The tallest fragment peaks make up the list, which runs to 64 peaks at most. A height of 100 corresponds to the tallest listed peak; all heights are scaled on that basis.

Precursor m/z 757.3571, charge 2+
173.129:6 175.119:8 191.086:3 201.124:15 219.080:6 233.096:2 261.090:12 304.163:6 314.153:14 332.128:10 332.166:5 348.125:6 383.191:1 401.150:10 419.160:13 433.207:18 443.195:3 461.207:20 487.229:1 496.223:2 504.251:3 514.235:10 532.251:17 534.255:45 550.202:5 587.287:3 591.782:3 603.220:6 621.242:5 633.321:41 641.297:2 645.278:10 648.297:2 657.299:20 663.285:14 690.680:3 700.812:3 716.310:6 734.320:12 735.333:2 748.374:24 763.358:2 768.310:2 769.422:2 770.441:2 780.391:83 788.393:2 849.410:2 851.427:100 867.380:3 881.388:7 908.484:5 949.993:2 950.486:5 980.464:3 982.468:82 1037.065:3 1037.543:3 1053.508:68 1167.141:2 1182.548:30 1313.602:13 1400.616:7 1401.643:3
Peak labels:
ion	m/z
y7	851.427
y6	780.391
y8	982.468
y9	1053.508
y4	534.255
y5	633.321
y10	1182.548
b4	461.207
y11++	657.299
y3	433.207
b5	532.251
b2	201.124
b3-H2O	314.153
b6	663.285
int. SMEA	419.160
y11	1313.602
b7	734.320
int. ME	261.090
int. MEA	332.128
b5-H2O	514.235
b6-H2O	645.278
y1	175.119
y12	1400.616
b8	881.388
b7-H2O	716.310
y2	304.163
a2	173.129
int. SME	348.125
int. SM	219.080
b3	332.166
a5	504.251
y10++	591.782
b9	980.464
y12++	700.812
b4-H2O	443.195
int. SM-CO	191.086
y11-H2O++	648.297
y6-NH3	763.358
int. ME-CO	233.096
Peptide call: LSMEAMAFVTEER
P(correct): 0.99
Alternatives: none in contention
Mods: none
Elemental formula: C64H104N16O22S2
Theoretical neutral mass: 1512.6953 Da
Error: +2.9 ppm
Species: Homo sapiens
Stretches of unproven order: none

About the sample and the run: The sample was taken from Homo sapiens. Fragmentation = HCD.